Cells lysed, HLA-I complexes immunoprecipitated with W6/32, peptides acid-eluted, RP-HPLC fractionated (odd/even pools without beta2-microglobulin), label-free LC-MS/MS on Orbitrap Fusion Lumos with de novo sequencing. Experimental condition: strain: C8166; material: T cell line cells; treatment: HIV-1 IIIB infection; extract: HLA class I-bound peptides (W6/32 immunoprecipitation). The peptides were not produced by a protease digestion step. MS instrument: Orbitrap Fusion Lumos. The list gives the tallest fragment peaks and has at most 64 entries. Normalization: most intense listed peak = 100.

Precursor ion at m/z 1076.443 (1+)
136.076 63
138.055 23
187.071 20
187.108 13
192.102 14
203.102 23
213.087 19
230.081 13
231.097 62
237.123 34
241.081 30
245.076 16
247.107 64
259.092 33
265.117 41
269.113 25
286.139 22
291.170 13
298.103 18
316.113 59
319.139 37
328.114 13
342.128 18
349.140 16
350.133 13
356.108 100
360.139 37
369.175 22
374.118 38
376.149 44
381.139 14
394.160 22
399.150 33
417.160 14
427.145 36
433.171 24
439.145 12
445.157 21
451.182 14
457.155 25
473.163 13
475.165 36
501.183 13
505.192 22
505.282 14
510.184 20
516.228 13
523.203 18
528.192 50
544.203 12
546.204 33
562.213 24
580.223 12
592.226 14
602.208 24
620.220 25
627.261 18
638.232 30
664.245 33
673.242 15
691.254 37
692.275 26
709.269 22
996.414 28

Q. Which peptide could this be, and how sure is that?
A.
  YTEEDAVSY	firm

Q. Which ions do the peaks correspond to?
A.
Y immonium	136.076
a2	237.123
b2	265.117
y2	269.113
b3	394.160
b4-H2O	505.192
b4	523.203
b5-H2O	620.220
b5	638.232
b6-H2O	691.254
b6	709.269

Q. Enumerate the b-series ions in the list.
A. b2, b3, b4, b5 and b6.

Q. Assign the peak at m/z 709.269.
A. The ion observed at m/z 709.269 is b6. It represents the first 6 residues (YTEEDA), charge 1+.